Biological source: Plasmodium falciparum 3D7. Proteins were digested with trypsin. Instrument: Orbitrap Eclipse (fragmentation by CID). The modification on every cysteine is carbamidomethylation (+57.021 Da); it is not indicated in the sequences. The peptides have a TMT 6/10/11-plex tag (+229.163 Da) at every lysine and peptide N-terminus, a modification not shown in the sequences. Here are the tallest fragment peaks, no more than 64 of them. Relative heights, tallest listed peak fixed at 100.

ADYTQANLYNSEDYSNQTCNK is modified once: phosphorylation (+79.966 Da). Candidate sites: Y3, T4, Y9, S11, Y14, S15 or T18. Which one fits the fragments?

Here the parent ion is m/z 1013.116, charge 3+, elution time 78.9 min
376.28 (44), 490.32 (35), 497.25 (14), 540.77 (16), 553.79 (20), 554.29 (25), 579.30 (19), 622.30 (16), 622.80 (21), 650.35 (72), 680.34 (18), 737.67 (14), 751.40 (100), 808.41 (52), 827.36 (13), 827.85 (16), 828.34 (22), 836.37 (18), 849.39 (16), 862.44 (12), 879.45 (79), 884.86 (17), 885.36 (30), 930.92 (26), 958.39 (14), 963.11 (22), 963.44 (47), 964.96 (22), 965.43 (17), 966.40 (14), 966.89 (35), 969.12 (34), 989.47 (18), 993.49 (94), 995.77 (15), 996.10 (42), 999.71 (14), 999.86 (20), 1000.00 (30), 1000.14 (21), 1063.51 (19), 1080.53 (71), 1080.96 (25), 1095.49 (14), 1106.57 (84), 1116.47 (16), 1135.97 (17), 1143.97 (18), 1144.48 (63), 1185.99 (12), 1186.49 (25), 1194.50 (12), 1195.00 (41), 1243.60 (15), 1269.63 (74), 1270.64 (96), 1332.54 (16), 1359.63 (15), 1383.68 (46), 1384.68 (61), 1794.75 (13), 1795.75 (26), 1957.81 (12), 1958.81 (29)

The location is S11: ADYTQANLYNS[Phospho]EDYSNQTCNK. The modification must be on S11, not on Y9, to fit y12++ at 884.86, b9 at 1269.63 and b10 at 1383.68. Take y8++ at 622.30, y8 at 1243.60 and b13 at 1794.75: this evidence fits S11 and not Y14. There is a fit between y7++ at 540.77, y8++ at 622.30 and y7 at 1080.53 and S11, and none between y7++ at 540.77, y8++ at 622.30 and y7 at 1080.53 and S15.

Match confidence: very high
Interpreted peaks: 376.28: y1, 490.32: y2, 497.25: y6++, 540.77: y7++, 579.30: b3, 622.30: y8++, 622.80: y8++ iso1, 650.35: y3, 680.34: b4, 751.40: y4, 808.41: b5, 879.45: b6, 884.86: y12++, 885.36: y12++ iso1, 966.40: y13++, 993.49: b7, 1063.51: y7-NH3, 1080.53: y7, 1106.57: b8, 1243.60: y8, 1269.63: b9, 1270.64: b9 iso1, 1383.68: b10, 1384.68: b10 iso1, 1794.75: b13, 1795.75: b13 iso1, 1957.81: b14